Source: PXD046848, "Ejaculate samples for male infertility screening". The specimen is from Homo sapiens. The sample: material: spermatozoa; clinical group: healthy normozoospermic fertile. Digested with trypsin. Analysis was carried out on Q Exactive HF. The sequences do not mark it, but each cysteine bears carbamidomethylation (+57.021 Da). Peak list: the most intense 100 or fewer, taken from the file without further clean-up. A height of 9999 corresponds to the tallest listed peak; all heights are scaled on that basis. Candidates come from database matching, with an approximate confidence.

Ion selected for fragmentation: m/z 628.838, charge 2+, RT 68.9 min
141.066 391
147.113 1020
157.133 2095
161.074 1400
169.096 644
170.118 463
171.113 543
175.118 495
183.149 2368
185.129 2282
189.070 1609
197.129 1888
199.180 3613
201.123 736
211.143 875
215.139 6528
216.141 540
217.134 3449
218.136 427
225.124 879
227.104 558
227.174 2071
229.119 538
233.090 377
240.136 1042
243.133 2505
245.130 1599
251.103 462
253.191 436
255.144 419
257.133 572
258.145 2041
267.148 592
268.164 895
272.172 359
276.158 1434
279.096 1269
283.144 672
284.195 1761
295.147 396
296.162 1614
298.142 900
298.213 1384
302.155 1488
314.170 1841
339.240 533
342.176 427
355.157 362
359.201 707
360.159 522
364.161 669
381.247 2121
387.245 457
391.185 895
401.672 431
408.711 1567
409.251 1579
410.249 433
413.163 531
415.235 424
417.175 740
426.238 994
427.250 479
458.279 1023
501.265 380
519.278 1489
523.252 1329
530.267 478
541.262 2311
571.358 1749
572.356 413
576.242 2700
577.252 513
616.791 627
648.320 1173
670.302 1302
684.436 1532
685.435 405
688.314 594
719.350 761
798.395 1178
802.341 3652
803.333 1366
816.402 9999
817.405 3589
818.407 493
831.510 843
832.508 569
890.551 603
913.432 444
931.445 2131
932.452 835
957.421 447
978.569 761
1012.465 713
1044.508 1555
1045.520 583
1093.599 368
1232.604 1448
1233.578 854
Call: YDFFLLVSPR - 90%
Mods: none
Formula: C62H89N13O15
Explained intensity: 9%
Organism: Homo sapiens
Observed mass: 1255.661 Da
Order taken from the database: none
Fragment annotation:
mz,ion
571.36,y(5)
684.44,y(6)
279.10,b(2)
458.28,y(4)
831.51,y(7)
978.57,y(8)
359.20,y(3)
832.51,y(7)+i
175.12,y(1)
251.10,a(2)
342.18,y(3)-NH3
255.14,y(2)-NH3
685.44,y(6)+i
1093.60,y(9)
272.17,y(2)
Probable co-eluting peptide: ELAILLGMLDPAEKDEK [z=3] - y(1) 147.11, b(2) 243.13, b(3) 314.17, b(4) 427.25, y(4) 519.28, y(5) 648.32, y(6) 719.35, y(7) 816.40